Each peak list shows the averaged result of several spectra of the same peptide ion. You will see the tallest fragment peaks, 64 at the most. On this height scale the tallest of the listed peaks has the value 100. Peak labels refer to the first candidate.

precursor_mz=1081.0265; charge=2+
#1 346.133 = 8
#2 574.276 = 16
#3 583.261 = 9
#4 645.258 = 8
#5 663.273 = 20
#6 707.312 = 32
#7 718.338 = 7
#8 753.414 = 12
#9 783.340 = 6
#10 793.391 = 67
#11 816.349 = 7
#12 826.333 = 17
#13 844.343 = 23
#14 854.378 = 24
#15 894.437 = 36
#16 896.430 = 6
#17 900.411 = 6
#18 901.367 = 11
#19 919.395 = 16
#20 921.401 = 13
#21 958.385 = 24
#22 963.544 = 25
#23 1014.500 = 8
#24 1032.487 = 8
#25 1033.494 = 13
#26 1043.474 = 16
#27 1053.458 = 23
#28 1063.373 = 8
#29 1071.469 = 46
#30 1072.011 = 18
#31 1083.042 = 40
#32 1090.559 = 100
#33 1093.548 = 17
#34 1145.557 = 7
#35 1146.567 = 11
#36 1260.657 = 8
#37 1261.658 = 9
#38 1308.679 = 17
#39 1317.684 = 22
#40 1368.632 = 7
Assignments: {"346.133": "b3-H2O", "583.261": "y4", "663.273": "b6-H2O", "793.391": "y6", "816.349": "a7", "826.333": "b7-H2O", "844.343": "b7", "894.437": "y7", "901.367": "b8", "958.385": "b9", "1043.474": "a10", "1053.458": "b10-H2O", "1071.469": "b10", "1072.011": "p-H2O++", "1090.559": "y9", "1260.657": "y11", "1261.658": "y11 M+1", "1317.684": "y12", "1368.632": "b13"}
Peptide: FDTVSMYGGLPVTPINMYR (confidence 90%)
Modifications: none
Molecular formula: C98H149N23O28S2
Theoretical neutral mass: 2160.0384 Da
Order not fixed by the main ion series: F1-Y7, P11-V12, P14-I15, N16-R19

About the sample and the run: The specimen is from Zea mays. Fragmentation mode: CID.